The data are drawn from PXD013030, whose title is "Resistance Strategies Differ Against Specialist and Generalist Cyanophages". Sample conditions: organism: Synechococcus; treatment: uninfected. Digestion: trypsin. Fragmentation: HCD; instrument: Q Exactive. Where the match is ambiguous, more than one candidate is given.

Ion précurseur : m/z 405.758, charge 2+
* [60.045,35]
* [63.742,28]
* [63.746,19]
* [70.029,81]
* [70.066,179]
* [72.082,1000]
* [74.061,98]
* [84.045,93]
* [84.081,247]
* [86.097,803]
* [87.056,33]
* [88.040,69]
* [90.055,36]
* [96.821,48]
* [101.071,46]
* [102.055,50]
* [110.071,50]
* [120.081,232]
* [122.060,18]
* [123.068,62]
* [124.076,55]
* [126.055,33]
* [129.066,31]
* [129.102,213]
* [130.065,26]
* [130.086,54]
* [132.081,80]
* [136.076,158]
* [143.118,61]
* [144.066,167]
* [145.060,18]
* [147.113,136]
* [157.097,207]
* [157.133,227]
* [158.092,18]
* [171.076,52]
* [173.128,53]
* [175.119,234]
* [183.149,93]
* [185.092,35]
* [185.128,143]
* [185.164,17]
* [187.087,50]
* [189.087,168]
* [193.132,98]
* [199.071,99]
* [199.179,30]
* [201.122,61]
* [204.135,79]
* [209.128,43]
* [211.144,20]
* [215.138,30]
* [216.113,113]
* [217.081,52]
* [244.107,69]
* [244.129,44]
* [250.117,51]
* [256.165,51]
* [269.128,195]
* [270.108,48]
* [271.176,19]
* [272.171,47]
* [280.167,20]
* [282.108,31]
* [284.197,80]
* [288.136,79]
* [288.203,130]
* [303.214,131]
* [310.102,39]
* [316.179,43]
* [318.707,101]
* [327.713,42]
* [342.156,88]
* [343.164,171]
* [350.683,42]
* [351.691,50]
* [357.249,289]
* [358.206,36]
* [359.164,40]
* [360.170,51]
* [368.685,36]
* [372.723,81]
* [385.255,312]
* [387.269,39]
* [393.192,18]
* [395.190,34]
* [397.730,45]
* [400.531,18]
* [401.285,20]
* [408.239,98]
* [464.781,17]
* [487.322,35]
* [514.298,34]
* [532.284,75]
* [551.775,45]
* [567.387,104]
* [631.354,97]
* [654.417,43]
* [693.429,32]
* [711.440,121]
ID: VGSPLPLK
Confidence: 99%
Formula: C38H67N9O10
Calculated monoisotopic mass: 809.5011 Da
Share of listed intensity explained: 39%
Bonds covered: 5 of 7
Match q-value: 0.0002
Order not shown by the fragments: P4-L5, P6-L7
Fragment matches: 72.08 imm(V), 86.10 imm(L/I), 357.25 y3, 84.08 imm(K-NH3), 129.10 a2, 157.10 b2, 70.07 imm(P), 147.11 y1, 711.44 y7, 567.39 y5, 318.71 y6-H2O++, 284.20 y5++, 130.09 y1-NH3, 244.13 b3, 654.42 y6, 327.71 y6++, 60.05 imm(S), 693.43 y7-H2O